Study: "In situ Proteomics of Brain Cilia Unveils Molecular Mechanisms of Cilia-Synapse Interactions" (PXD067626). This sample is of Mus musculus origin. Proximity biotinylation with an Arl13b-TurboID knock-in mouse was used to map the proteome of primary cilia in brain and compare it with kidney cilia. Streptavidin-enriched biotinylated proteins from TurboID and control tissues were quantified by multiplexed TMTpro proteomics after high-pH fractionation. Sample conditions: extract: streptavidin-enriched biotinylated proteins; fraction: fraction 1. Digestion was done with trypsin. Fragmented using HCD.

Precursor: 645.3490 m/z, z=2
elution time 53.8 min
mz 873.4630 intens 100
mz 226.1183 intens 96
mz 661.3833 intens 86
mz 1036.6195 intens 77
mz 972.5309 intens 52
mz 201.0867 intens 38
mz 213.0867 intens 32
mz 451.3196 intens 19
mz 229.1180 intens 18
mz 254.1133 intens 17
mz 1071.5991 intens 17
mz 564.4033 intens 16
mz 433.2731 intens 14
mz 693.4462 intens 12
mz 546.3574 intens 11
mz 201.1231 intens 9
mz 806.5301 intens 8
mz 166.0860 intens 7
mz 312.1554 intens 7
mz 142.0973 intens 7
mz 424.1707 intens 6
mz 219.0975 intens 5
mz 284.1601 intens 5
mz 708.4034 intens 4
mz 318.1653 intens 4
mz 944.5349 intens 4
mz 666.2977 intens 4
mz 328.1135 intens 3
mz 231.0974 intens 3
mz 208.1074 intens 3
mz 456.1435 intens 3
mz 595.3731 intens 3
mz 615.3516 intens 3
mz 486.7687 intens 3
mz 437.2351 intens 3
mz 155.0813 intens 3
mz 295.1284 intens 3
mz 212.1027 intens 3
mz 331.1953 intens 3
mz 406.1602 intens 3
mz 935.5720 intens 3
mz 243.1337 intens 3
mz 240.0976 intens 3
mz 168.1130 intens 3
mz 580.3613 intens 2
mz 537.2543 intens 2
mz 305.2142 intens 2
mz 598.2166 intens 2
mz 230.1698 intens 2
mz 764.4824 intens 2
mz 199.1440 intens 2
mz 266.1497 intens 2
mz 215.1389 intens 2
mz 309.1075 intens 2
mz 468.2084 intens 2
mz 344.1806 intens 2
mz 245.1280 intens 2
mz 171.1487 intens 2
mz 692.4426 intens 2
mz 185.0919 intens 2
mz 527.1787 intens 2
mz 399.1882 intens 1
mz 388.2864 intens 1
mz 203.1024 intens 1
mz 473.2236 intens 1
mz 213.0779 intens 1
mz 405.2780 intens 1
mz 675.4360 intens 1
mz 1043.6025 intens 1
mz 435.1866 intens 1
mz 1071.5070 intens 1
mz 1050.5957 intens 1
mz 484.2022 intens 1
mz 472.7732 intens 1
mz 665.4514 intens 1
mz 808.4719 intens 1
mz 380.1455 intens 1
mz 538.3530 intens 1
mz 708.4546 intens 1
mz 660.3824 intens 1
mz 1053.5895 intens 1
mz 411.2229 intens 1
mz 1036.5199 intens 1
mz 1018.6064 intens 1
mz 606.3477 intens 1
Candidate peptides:
1. [+304.2071]-QIDPDVVEA (99%)
Calculated mass: 1288.6835 Da | Intensity explained: 53% | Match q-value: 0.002 | Organism: Mus musculus | Measured neutral mass: 1288.683 Da | Termini: one end was not made by the enzyme
Identified fragments: b5 (873.4630); b3 (661.3833); b6 (972.5309); y2-H2O (201.0867); int(DP) (213.0867); int(ID) (229.1180); b7 (1071.5991); b1 (433.2731); b2 (546.3574); int(ID-CO) (201.1231); int(PDV) (312.1554); y2 (219.0975); y3 (318.1653); a6 (944.5349); int(DPD) (328.1135); cleaved tag (305.2142); int(VV) (199.1440); int(VV-CO) (171.1487); int(DP-CO) (185.0919); a1 (405.2780); a7 (1043.6025); b7-H2O (1053.5895); int(PDVV) (411.2229)